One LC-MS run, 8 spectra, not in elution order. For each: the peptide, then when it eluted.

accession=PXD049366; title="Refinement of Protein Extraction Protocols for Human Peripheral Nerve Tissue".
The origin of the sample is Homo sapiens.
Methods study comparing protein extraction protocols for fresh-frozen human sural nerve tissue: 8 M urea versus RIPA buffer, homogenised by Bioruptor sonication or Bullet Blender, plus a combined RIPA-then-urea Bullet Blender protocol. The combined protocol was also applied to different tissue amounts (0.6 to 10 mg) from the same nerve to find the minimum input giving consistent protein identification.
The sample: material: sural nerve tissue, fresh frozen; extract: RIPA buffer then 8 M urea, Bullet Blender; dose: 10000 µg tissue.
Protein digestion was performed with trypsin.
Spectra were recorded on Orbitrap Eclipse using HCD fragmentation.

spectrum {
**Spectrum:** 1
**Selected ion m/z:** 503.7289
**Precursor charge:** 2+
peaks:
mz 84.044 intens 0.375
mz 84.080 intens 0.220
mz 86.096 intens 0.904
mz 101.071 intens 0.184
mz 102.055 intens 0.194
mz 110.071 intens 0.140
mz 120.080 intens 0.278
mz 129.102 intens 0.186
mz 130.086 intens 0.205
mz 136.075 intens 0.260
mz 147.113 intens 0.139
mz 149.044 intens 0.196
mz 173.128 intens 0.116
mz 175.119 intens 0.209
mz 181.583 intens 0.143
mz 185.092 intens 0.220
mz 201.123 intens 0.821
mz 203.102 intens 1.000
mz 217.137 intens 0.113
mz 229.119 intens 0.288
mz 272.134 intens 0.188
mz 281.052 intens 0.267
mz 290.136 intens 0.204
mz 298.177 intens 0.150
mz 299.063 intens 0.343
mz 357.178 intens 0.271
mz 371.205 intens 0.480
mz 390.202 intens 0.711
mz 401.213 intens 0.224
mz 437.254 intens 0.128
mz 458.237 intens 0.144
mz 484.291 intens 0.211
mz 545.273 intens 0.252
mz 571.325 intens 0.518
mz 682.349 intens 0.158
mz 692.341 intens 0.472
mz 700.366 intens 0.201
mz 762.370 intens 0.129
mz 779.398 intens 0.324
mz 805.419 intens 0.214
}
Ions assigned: Q-NH3 immonium at 84.04, L/I immonium at 86.10, Q immonium at 101.07, y2-H2O at 185.09, a2 at 201.12, y2 at 203.10, b2 at 229.12, y3 at 290.14, b3 at 357.18
Putative peptide: DIQMTQSPS
Match probability: 0.95
tR = 54.2 min

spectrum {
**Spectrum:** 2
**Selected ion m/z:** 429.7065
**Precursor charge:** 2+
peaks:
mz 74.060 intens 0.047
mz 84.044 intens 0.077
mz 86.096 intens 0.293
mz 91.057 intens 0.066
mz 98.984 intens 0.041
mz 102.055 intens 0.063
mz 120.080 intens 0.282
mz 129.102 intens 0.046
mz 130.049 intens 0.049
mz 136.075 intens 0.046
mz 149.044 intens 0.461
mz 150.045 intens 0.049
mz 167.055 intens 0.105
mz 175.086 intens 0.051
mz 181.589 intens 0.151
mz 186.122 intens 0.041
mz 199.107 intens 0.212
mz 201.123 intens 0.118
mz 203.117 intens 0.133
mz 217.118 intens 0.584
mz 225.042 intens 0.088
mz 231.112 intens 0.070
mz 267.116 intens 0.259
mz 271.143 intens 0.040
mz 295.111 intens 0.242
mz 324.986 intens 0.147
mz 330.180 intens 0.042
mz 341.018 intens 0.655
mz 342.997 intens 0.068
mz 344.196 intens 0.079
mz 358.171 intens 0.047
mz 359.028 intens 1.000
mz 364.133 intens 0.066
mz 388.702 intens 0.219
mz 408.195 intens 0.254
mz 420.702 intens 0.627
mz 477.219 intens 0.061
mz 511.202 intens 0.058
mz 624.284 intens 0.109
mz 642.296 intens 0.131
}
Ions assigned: T immonium at 74.06, L/I immonium at 86.10, y1-H2O at 102.06, F immonium at 120.08, y2-H2O at 199.11, int. LS at 201.12, y2 at 217.12, b2-CH4SO at 231.11, a2 at 267.12, b2 at 295.11, b3-CH4SO at 344.20, b3 at 408.20, p-H2O²⁺ at 420.70, b4-H2O at 477.22, b5-H2O at 624.28, b5 at 642.30
Putative peptide: M(+15.99)FLSFPT
Match probability: 0.90
tR = 109.4 min

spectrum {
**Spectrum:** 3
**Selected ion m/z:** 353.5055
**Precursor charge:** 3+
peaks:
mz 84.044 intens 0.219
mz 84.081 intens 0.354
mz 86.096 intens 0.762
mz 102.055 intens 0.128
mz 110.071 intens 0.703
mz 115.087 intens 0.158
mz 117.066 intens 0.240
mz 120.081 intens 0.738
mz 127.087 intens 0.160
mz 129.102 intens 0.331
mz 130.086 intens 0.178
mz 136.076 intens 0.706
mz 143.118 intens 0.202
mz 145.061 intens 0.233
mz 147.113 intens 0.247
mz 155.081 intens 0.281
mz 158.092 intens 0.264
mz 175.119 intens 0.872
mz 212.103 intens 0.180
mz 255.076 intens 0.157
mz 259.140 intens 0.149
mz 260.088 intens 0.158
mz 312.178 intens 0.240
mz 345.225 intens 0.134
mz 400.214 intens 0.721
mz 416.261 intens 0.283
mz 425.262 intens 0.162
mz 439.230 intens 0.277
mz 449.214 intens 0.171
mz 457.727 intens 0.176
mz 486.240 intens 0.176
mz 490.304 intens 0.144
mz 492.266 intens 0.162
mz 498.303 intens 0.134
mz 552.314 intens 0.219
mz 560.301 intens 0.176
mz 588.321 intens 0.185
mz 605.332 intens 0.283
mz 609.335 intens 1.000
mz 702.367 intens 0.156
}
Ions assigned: L/I immonium at 86.10, H immonium at 110.07, a2 at 117.07, Y immonium at 136.08, b2 at 145.06, y1-NH3 at 158.09, y1 at 175.12, int. PN at 212.10, b3 at 260.09, y2 at 312.18, y6²⁺ at 400.21, y3 at 425.26, y7-NH3²⁺ at 449.21, y7²⁺ at 457.73, y8²⁺ at 486.24, y4 at 588.32, y5 at 702.37
Putative peptide: SGDPNYLHR
Match probability: 0.99
tR = 27.8 min

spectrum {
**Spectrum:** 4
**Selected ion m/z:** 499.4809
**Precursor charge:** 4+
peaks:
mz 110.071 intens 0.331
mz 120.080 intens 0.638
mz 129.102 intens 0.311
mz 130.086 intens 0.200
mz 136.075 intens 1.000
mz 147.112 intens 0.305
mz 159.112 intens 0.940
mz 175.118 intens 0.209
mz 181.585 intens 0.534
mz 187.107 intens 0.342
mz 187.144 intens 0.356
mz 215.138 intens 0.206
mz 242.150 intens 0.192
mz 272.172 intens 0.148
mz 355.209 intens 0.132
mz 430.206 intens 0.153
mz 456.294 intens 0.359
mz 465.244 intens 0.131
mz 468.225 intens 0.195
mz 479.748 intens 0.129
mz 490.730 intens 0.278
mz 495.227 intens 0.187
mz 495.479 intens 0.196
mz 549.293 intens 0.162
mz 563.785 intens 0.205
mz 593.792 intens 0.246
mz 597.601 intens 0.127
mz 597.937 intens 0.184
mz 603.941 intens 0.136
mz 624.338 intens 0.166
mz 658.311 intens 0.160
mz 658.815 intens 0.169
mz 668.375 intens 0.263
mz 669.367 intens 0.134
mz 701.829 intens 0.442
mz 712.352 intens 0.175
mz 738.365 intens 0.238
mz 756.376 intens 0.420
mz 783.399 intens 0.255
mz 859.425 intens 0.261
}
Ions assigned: H immonium at 110.07, F immonium at 120.08, y1-H2O at 129.10, y1-NH3 at 130.09, Y immonium at 136.08, y1 at 147.11, a2 at 159.11, b2 at 187.11, y3 at 355.21, y7²⁺ at 430.21, y12³⁺ at 468.23, y8²⁺ at 479.75, p-NH3⁴⁺ at 495.23, p-NH3⁴⁺ M+1 at 495.48, y5 at 549.29, y10²⁺ at 593.79, y11²⁺ at 658.31, y11²⁺ M+1 at 658.82, y12²⁺ at 701.83, y6 at 712.35, y7 at 859.43
Putative peptide: SVADGYSENNVFYGHHAK
Match probability: 0.99
tR = 52.2 min

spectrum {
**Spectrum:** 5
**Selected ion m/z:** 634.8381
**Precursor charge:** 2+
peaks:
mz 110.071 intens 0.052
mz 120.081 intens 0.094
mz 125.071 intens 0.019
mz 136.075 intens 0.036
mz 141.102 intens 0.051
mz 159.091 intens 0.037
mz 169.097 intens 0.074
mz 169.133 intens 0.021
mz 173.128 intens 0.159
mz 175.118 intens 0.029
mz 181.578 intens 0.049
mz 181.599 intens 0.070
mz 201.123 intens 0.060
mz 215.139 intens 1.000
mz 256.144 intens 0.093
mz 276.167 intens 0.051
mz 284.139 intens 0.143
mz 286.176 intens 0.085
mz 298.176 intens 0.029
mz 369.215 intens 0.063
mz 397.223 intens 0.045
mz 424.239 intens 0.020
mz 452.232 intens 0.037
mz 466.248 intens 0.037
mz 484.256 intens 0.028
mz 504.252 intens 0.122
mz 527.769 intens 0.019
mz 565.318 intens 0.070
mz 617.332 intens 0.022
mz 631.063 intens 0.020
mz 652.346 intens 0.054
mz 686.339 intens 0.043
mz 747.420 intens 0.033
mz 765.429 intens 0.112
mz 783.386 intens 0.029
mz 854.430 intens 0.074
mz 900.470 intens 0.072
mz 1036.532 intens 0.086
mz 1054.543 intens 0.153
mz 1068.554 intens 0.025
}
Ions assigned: int. PA-CO at 141.10, W immonium at 159.09, int. PA at 169.10, a2 at 173.13, b2 at 201.12, y2 at 215.14, int. PW-CO at 256.14, int. PW at 284.14, y3 at 286.18, b3 at 298.18, b4 at 369.22, int. PWL at 397.22, int. PAPW at 452.23, int. PWLS at 484.26, y5 at 504.25, int. PAPWL at 565.32, y6 at 617.33, b6 at 652.35, b7-H2O at 747.42, b7 at 765.43, y8 at 900.47, b10-H2O at 1036.53, b10 at 1054.54, y10 at 1068.55
Putative peptide: SLPAPWLSMAPV
Match probability: 0.99
tR = 125.1 min

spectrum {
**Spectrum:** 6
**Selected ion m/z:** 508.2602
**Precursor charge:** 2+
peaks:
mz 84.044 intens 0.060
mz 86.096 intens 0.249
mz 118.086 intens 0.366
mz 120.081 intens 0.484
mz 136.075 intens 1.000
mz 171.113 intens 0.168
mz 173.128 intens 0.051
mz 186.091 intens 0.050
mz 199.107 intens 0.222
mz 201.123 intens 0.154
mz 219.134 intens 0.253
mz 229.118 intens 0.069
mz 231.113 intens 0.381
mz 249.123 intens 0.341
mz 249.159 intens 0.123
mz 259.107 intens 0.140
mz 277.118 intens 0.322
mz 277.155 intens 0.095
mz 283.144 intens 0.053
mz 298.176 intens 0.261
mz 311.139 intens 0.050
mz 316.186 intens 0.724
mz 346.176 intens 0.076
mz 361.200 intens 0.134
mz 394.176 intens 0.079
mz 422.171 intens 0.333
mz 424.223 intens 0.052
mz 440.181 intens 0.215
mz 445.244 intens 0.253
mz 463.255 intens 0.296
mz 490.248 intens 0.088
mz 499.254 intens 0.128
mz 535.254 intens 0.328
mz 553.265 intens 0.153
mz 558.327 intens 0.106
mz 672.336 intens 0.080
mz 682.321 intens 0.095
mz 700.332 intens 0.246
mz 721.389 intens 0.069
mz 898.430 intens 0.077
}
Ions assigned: E-H2O immonium at 84.04, L/I immonium at 86.10, y1 at 118.09, F immonium at 120.08, Y immonium at 136.08, int. PT-CO at 171.11, int. PT at 199.11, y2-H2O at 201.12, y2 at 219.13, a2 at 249.12, int. YL-CO at 249.16, b2-H2O at 259.11, b2 at 277.12, int. YL at 277.16, int. FY-CO at 283.14, y3-H2O at 298.18, int. FY at 311.14, y3 at 316.19, int. FPT at 346.18, b3-H2O at 422.17, int. FYL at 424.22, b3 at 440.18, y4-H2O at 445.24, y4 at 463.26, p-H2O²⁺ at 499.25, b4-H2O at 535.25, b4 at 553.27, y5-H2O at 558.33, a5 at 672.34, b5-H2O at 682.32, b5 at 700.33, y6-H2O at 721.39, b7 at 898.43
Putative peptide: EFYLFPTV
Match probability: 0.99
tR = 125.2 min

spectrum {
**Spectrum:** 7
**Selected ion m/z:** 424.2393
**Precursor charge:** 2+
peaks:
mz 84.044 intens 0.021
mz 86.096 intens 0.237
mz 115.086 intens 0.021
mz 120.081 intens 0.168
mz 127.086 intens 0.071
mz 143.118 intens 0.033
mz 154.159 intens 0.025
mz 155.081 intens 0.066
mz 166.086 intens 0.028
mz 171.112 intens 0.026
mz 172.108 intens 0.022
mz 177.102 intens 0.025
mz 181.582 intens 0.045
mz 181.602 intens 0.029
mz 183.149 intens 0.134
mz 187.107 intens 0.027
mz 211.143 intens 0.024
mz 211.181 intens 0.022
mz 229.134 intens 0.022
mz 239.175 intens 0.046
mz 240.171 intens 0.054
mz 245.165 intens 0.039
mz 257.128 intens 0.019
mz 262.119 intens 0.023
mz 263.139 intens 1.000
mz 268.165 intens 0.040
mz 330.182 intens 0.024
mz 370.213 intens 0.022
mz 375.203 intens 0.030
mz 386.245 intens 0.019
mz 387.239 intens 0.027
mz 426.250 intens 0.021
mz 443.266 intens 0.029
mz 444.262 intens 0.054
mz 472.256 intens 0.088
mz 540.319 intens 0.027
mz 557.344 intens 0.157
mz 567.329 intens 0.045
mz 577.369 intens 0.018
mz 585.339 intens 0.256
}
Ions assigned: L/I immonium at 86.10, F immonium at 120.08, int. GP-CO at 127.09, a2 at 143.12, int. GP at 155.08, y1 at 166.09, b2 at 171.11, int. PI-CO at 183.15, int. PI at 211.14, int. GFG at 262.12, y2 at 263.14, int. GPI at 268.17, b4 at 375.20, a5 at 444.26, b5 at 472.26, a6 at 557.34, b6-H2O at 567.33, b6 at 585.34
Putative peptide: IGFGPIPF
Match probability: 0.95
tR = 123.9 min

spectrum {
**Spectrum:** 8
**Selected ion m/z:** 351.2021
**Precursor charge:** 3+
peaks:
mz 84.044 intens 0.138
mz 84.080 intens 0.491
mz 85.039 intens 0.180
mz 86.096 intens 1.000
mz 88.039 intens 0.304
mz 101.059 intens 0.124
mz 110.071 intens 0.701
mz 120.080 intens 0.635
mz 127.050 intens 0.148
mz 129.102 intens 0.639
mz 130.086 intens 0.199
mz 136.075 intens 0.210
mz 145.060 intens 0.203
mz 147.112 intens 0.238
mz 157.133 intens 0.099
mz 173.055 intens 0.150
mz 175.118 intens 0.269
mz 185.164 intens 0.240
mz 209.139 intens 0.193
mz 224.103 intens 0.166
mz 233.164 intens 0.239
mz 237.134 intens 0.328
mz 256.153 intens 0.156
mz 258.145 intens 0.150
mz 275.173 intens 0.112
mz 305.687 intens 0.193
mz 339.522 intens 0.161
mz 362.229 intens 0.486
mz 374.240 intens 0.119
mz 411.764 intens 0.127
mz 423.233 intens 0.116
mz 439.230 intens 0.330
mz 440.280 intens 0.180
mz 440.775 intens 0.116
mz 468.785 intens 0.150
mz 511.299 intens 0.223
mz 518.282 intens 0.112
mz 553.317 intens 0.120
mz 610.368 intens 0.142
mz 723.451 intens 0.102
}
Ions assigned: Q-NH3 immonium at 84.04, K-NH3 immonium at 84.08, L/I immonium at 86.10, a1 at 88.04, H immonium at 110.07, y1-H2O at 129.10, y1-NH3 at 130.09, a2 at 145.06, y1 at 147.11, b2 at 173.06, int. VH-CO at 209.14, int. VH at 237.13, y4²⁺ at 256.15, y2-NH3 at 258.15, y2 at 275.17, y5²⁺ at 305.69, y6²⁺ at 362.23, y3 at 374.24, y7²⁺ at 411.76, y9²⁺ at 468.79, y4 at 511.30, y5 at 610.37, y6 at 723.45
Putative peptide: DGGVLVHVQK
Match probability: 0.99
tR = 39.5 min